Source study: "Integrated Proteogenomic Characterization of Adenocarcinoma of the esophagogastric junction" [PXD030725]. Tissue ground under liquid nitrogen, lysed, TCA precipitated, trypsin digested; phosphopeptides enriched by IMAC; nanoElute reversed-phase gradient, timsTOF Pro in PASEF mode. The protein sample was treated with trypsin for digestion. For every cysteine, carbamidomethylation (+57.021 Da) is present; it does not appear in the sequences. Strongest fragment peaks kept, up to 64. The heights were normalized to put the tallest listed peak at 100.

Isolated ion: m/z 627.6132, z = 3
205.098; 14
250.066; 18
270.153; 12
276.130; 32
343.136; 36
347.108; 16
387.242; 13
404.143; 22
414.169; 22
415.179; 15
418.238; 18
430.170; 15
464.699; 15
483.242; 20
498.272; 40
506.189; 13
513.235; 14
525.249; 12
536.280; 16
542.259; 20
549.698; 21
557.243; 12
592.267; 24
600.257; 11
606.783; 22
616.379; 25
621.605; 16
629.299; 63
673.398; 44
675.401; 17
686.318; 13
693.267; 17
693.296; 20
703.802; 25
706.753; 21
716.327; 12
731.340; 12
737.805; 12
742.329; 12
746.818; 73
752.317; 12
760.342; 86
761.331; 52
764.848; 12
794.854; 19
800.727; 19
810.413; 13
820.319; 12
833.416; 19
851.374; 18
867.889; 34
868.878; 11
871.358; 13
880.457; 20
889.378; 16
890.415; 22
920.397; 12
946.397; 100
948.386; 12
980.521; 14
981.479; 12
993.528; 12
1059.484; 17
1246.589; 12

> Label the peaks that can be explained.
m/z 542.259: y4
m/z 629.299: y5
m/z 760.342: y6
m/z 889.378: y7
m/z 946.397: y8
m/z 1059.484: y9
m/z 746.818: y12(2+)
m/z 205.098: b2
m/z 276.130: b3
m/z 525.249: y4-17
m/z 742.329: y6-18
m/z 871.358: y7-18
m/z 464.699: y8-18(2+)
m/z 737.805: y12-18(2+)
m/z 794.854: y13-17(2+)
m/z 621.605: parent-18(3+)

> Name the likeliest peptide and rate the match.
FGALSCWLGEMSTEHR 99%

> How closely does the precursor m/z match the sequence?
The expected m/z is 627.6188, making the error -8.9 ppm.

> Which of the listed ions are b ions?
b2 and b3.